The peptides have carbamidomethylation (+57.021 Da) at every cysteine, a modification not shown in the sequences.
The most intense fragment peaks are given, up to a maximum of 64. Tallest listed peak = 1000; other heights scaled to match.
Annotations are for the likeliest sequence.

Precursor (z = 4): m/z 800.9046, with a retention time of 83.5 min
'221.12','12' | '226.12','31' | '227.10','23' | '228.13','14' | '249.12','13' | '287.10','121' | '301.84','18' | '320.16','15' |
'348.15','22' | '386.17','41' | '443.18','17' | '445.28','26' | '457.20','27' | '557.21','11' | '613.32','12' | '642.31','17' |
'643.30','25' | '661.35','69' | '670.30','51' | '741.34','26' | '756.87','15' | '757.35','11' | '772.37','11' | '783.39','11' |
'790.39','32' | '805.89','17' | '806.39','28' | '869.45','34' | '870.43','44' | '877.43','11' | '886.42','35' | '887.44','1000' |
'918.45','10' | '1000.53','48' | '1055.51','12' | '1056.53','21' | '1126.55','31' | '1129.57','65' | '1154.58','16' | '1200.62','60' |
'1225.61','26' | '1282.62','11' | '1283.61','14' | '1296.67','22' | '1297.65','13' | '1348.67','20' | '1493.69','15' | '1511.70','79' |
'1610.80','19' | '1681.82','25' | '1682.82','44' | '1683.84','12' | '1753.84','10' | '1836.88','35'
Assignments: 445.28 y4 | 661.35 y6 +SE | 790.39 y7 +E | 887.44 y8 +P | 1000.53 y9 +I | 1129.57 y10 +E | 1200.62 y11 +A | 287.10 b3 +NGD | 386.17 b4 +V | 457.20 b5 +A | 886.42 b8 +WSR | 1282.62 b12 | 1511.70 b15 +TGA | 1610.80 b16 +V | 805.89 b16²⁺ | 1681.82 b17 +A | 772.37 y7-H2O | 869.45 y8-H2O | 870.43 y8-NH3 | 1493.69 b15-H2O | 1836.88 b19-NH3 | 918.45 b19-H2O²⁺ | 227.10 internal PE | 228.13 internal NL | 249.12 internal TF | 320.16 internal ATF | 348.15 internal FAE | 443.18 internal PESE | 670.30 internal PESENL | 806.39 b16²⁺ iso1 | 1682.82 b17 iso1
Peptide call: NGDVAWSRPEGLTGAVAATFAEIPESENLAK (99%)
PTMs: none
Calculated mass: 3199.5786 Da
Precursor error: +3.3 ppm
Organism: Sordaria macrospora
Neutral mass: 3199.589 Da

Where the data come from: Sample source (organism): Sordaria macrospora. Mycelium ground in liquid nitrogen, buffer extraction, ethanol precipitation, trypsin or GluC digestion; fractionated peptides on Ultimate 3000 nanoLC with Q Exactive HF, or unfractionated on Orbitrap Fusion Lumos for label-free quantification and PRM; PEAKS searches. The sample: strain: R19027 (wild type); genotype: wild type; genome: PRJNA391581; material: mycelium; time: 7 days; medium: BMM liquid medium; method: trypsin digestion, pH 8. Digest: trypsin.